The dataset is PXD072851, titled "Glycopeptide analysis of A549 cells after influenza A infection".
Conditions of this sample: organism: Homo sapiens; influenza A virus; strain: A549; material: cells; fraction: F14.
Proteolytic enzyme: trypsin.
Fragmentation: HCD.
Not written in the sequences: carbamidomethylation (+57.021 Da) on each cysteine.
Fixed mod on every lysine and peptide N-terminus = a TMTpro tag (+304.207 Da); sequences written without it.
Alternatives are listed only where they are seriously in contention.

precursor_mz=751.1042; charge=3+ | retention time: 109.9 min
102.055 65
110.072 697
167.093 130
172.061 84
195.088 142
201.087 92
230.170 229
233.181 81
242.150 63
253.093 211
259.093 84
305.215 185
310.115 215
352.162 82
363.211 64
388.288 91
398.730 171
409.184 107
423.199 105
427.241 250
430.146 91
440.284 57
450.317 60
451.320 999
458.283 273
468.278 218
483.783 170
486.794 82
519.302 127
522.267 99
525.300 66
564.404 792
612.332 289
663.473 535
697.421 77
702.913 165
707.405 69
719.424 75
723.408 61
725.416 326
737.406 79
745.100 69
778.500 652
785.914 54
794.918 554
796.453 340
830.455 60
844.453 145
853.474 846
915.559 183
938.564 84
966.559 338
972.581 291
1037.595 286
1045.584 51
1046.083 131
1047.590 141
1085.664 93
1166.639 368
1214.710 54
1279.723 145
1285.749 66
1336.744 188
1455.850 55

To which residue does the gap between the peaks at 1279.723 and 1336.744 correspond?
The separation is 57.021, consistent with glycine (G) at residue mass 57.021.

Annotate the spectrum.
451.32 is y1 +K; 564.40 is y2 +I; 663.47 is y3 +V; 778.50 is y4 +D; 915.56 is y5 +H; 458.28 is y5++; 972.58 is y6 +G; 486.79 is y6++; 1085.66 is y7 +L; 1214.71 is y8 +E; 1285.75 is y9 +A; 1455.85 is y11 +GL; 468.28 is b1 +Y; 525.30 is b2 +G; 612.33 is b3 +S; 725.42 is b4 +I; 796.45 is b5 +A; 853.47 is b6 +G; 966.56 is b7 +L; 1037.60 is b8 +A; 1166.64 is b9 +E; 1279.72 is b10 +L; 1336.74 is b11 +G; 737.41 is b12++ +H; 794.92 is b13++ +D; 844.45 is b14++ +V; 719.42 is y11-H2O++; 707.41 is b4-H2O; 785.91 is b13-H2O++; 440.28 is a1; 697.42 is a4; 938.56 is a7; 745.10 is p-H2O+++; 167.09 is internal-GH-CO; 195.09 is internal-GH; 201.09 is internal-AE; 242.15 is internal-IAG; 253.09 is internal-HD; 310.12 is internal-GHD; 352.16 is internal-HDV; 409.18 is internal-GHDV; 423.20 is internal-LGHD; 102.06 is Imm-E; 110.07 is Imm-H; 305.22 is whole tag

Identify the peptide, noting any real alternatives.
  YGSIAGLAELGHDVIK	0.99

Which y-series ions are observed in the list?
y1, y2, y3, y4, y5, y6, y7, y8, y9 and y11.

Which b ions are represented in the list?
b1, b2, b3, b4, b5, b6, b7, b8, b9, b10, b11, b12, b13 and b14.